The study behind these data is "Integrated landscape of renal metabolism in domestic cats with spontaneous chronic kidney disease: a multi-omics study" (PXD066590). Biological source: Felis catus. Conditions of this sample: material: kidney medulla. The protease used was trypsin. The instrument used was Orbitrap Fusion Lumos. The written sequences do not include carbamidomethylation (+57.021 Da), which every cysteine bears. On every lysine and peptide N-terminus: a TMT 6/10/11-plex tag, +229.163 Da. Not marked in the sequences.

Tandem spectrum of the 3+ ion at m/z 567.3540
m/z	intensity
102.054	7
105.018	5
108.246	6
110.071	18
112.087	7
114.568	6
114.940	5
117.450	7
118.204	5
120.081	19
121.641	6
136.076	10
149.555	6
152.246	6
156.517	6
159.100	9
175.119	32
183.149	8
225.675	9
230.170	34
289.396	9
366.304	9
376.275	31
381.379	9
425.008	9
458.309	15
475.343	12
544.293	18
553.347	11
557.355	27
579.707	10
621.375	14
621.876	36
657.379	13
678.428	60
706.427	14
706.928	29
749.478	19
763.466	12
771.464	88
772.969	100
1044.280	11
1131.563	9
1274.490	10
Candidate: DAQLVKELGLR
Certainty: near certain, 99%
Mods: only the fixed ones; Chemical formula: C70[13C]8H136N18[15N]2O21; Calculated monoisotopic mass: 1699.0398 Da; Bond coverage: 6 of 10; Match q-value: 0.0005; From protein: Metallo-beta-lactamase domain-containing protein (ETHE1, A0ABI7Z1N7); Organism: Felis catus; Observed mass: 1699.040 Da; Residues whose order the peaks leave open: D1-Q3, V5-K6, L8-G9
Fragment assignments:
102.054	7	imm. E
105.018	5	n/a
108.246	6	n/a
110.071	18	n/a
112.087	7	imm. R-NH3
114.568	6	n/a
114.940	5	n/a
117.450	7	n/a
118.204	5	n/a
120.081	19	n/a
121.641	6	n/a
136.076	10	n/a
149.555	6	n/a
152.246	6	n/a
156.517	6	n/a
159.100	9	n/a
175.119	32	y1
183.149	8	n/a
225.675	9	n/a
230.170	34	tag ion
289.396	9	n/a
366.304	9	n/a
376.275	31	n/a
381.379	9	n/a
425.008	9	n/a
458.309	15	y4
475.343	12	n/a
544.293	18	b3
553.347	11	n/a
557.355	27	b6(2+)
579.707	10	n/a
621.375	14	n/a
621.876	36	b7(2+)
657.379	13	b4
678.428	60	n/a
706.427	14	n/a
706.928	29	b9(2+)
749.478	19	n/a
763.466	12	b10(2+)
771.464	88	n/a
772.969	100	n/a
1044.280	11	n/a
1131.563	9	n/a
1274.490	10	n/a